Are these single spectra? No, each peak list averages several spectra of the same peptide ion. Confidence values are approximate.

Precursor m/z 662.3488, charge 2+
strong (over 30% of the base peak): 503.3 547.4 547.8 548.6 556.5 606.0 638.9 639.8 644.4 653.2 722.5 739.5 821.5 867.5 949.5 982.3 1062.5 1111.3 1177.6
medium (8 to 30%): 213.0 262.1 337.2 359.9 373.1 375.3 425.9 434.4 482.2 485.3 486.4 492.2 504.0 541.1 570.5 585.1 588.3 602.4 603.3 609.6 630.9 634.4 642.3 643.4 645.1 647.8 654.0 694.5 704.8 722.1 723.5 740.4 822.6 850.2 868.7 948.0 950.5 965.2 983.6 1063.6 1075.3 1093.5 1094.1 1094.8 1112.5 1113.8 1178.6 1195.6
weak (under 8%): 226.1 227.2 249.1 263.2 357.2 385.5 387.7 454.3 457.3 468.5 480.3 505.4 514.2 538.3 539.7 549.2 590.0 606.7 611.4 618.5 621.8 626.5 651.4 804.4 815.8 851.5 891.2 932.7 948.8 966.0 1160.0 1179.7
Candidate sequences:
* IVEDQHVQLDK (confident, 99%)
Matched intensity: 51%
Backbone bonds with an ion: 10 of 10
Stretches of unproven order: none
Fragment matches:
b2 213.0
y2 262.1
y3-H2O 357.2
y3 375.3
y7++ 434.4
b4 457.3
y4-H2O 485.3
y4 503.3
y9++ 556.5
y5 602.4
y10++ 606.0
precursor-H2O++ 653.2
b6 722.5
b6 isotope 723.5
y6 739.5
y6 isotope 740.4
b7-NH3 804.4
b7 821.5
b7 isotope 822.6
y7 867.5
b8 949.5
b8 isotope 950.5
y8 982.3
b9 1062.5
b9 isotope 1063.6
y9-H2O 1093.5
y9 1111.3
y9 isotope 1112.5
b10 1177.6
b10 isotope 1178.6

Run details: The sample was prepared from Gallus gallus. MS2 fragmentation method: CID. Low-resolution MS/MS; allow 0.5 m/z on fragment masses.